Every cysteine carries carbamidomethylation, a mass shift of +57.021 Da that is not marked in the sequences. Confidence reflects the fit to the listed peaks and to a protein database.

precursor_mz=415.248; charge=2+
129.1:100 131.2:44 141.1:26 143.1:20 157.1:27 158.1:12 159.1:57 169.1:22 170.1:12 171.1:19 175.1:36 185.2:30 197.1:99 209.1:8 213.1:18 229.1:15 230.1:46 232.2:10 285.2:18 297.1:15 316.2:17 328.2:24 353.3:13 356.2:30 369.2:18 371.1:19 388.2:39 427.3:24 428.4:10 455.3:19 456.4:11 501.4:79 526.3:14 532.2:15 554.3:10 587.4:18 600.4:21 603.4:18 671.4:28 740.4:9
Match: SAAVLAAAR [99%]
Mods: none
Chemical formula: C35H64N12O11
Matched intensity: 39%
Backbone bonds with an ion: 5 of 8
Organism: Mycolicibacterium smegmatis
Neutral mass: 828.481 Da
Fragment annotation: y5 = 501.4, b2 = 159.1, b3 = 230.1, a2 = 131.2, y4 = 388.2, y1 = 175.1, y7 = 671.4, y1-H2O = 157.1, b2-H2O = 141.1, y6 = 600.4, y2-NH3 = 229.1

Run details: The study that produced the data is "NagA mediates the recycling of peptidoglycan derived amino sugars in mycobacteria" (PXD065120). This one is from Mycolicibacterium smegmatis. Recorded for this sample: material: whole cells; medium: Middlebrook 7H9; time: mid-exponential phase (OD600 0.8); genotype: nagA deletion mutant. The peptides result from digestion with trypsin. Spectrometer: Orbitrap Fusion. Fragments were measured at unit resolution, so match them within 0.5 m/z.